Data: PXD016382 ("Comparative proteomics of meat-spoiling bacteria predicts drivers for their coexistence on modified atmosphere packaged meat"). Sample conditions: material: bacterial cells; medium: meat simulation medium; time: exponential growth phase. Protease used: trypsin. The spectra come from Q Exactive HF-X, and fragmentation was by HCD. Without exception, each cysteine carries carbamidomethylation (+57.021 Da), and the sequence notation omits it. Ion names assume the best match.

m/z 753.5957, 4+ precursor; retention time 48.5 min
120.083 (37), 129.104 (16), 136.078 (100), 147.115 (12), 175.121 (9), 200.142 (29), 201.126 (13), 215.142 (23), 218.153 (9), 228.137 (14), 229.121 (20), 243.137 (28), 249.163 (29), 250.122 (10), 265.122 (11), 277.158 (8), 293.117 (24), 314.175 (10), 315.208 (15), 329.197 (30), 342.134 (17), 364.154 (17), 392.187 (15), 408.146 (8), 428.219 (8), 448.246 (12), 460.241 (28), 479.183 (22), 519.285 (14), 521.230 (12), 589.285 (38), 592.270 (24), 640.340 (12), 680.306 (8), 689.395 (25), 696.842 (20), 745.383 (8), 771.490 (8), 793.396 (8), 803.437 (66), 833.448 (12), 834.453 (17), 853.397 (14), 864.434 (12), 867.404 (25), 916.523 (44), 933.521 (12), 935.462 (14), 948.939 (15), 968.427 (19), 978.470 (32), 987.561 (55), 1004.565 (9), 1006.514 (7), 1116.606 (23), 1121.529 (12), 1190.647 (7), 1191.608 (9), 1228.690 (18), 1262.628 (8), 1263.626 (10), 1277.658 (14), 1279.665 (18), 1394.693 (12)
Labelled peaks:
| m/z | ion |
|---|---|
| 136.078 | imm Y |
| 589.285 | y5 |
| 120.083 | imm F |
| 329.197 | y3 |
| 200.142 | b2 |
| 460.241 | y4 |
| 867.404 | b16(2+) |
| 696.842 | b13(2+) |
| 968.427 | y8 |
| 364.154 | FDT internal |
| 342.134 | PED internal |
| 948.939 | b17(2+) |
| 853.397 | y7 |
| 175.121 | y1 |
| 408.146 | EDY internal |
Top hit: AKETPIDHTNGPMPEDYFDTYEMPGR
ID confidence: probable
Not ruled out: none
Modifications: none
Theoretical neutral mass: 3010.3113 Da
Bonds covered: 10 of 25
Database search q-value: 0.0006
Order not shown by the fragments: A1-K2, E3-M13, P14-D16, T20-Y21, P24-G25
Further peaks fit a co-eluting peptide: LTATDAAAINEFDR/2 at m/z 754.38, with b2 215.142, y5 680.306, y6 793.396, y7 864.434, y9 1006.514